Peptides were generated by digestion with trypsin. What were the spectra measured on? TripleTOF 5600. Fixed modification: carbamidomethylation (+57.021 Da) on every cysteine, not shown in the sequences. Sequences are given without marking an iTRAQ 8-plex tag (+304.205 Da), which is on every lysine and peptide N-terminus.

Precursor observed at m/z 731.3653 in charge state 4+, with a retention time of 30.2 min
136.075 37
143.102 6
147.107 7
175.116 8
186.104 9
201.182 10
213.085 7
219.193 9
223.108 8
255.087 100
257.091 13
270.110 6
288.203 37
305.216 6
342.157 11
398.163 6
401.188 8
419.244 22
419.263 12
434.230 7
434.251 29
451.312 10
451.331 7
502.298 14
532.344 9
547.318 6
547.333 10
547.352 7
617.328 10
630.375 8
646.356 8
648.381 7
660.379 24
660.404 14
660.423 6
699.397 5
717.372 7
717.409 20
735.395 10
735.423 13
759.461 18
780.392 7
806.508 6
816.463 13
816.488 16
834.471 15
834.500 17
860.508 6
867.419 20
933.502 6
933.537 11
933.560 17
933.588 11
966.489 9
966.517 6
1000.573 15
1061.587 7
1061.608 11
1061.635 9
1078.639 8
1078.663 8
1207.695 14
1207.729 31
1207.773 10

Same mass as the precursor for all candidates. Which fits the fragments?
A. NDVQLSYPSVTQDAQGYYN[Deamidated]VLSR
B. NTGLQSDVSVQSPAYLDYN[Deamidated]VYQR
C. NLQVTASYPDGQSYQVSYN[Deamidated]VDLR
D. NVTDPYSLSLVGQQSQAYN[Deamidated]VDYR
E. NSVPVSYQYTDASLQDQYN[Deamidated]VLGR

Option: C; peptide: NLQVTASYPDGQSYQVSYN[Deamidated]VDLR.

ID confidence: 99%
Fragment assignments:
175.116	y1
288.203	y2
502.298	y4
617.328	y5
780.392	y6
867.419	y7
966.489	y8
419.263	b1
532.344	b2
660.404	b3
759.461	b4
860.508	b5
1000.573	b7-H2O
270.110	int PDG
136.075	immonium Y